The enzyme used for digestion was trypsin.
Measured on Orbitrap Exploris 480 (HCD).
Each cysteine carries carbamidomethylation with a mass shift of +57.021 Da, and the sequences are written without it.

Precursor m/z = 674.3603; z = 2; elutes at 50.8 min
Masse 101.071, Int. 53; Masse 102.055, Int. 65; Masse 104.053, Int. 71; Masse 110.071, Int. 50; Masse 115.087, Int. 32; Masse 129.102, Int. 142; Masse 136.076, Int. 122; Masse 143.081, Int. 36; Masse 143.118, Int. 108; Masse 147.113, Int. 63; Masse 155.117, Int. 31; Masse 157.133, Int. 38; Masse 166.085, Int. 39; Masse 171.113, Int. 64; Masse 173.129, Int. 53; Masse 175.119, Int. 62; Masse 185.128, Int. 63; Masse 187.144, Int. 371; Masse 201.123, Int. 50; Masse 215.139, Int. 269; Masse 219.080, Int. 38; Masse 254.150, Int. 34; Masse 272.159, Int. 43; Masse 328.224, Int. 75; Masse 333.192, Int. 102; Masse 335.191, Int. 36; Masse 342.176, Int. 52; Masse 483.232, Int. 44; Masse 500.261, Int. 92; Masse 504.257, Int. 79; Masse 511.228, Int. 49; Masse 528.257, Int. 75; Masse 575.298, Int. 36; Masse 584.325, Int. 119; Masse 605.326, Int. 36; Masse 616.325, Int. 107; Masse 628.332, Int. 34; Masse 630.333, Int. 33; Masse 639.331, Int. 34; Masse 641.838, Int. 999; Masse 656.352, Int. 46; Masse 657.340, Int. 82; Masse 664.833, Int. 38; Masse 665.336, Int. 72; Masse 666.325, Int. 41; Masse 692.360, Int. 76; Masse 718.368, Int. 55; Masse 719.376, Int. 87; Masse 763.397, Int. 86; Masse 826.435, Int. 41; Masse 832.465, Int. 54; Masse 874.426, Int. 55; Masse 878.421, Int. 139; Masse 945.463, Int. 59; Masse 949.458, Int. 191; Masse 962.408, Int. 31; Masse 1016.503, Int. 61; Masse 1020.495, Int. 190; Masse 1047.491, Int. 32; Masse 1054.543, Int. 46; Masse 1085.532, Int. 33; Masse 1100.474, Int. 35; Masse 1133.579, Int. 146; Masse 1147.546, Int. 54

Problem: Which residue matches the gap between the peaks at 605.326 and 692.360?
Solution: Between the peaks lies a gap of 87.034, matching serine (S), for which the residue mass is 87.032.

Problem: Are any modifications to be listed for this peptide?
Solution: No reportable modification.

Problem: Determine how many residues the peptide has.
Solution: 14 residues in total.

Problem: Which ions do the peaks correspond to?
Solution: 147.113 [y1 +K]; 335.191 [y3 +ST]; 605.326 [y6 +GNV]; 692.360 [y7 +S]; 763.397 [y8 +A]; 878.421 [y9 +D]; 949.458 [y10 +A]; 1020.495 [y11 +A]; 1133.579 [y12 +L]; 215.139 [b2 +TI]; 328.224 [b3 +L]; 129.102 [y1-H2O]; 187.144 [a2]

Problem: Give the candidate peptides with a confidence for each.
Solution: TILAADASGNVSTK
Estimated confidence: 0.99

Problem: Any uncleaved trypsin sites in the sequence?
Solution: No site was missed.

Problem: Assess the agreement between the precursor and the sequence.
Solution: The expected m/z is 674.3594, making the error +1.4 ppm.